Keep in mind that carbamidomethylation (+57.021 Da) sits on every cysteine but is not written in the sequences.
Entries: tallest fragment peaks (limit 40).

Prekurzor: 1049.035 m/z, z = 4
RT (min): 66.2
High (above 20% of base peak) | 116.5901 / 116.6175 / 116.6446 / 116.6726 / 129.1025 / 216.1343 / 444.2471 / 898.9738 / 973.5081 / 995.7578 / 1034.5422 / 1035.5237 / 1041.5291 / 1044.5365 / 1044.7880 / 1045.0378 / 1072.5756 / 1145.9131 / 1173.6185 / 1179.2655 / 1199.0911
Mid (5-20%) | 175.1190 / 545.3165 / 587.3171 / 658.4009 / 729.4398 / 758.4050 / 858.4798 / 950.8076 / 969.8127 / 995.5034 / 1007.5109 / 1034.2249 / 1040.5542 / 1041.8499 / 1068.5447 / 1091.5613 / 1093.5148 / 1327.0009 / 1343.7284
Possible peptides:
1) SKLDSQVYGDHTSQITKEHLEPNLEGLTVDEAIQNKR: probable, 90%
Formula: C179H290N52O64 | Calculated mass: 4192.1036 Da | Matched intensity: 60% | Bond coverage: 16 of 36 | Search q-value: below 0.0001 | Precursor neutral mass: 4192.111 Da | Residues whose order the peaks leave open: S1-K2, L3-D4, S5-V7, G9-D10, H11-E21, P22-E25, Q34-K36
Peaks accounted for: 1045.04 = prec-17^4+ iso1 | 1044.79 = prec-17^4+ | 973.51 = y8 | 1173.62 = y10 | 898.97 = y16^2+ | 1199.09 = b21^2+ | 1072.58 = y9 | 444.25 = b4 | 1044.54 = prec-18^4+ | 216.13 = b2 | 1145.91 = y30^3+ | 758.41 = b7 | 1007.51 = b27^3+ | 587.32 = y10^2+ | 545.32 = y4 | 858.48 = y7 | 1093.51 = b10 | 658.40 = y5 | 175.12 = y1 | 1091.56 = y29^3+ | 1343.73 = y12 | 969.81 = b26^3+ | 729.44 = y6 | 950.81 = b25^3+

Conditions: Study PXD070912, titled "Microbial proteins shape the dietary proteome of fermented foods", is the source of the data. Sample conditions: material: tempeh; extract: SDS lysate, S-Trap tryptic peptides. Enzyme used for proteolysis: trypsin. MS instrument: Orbitrap Exploris 480 | fragmentation: HCD.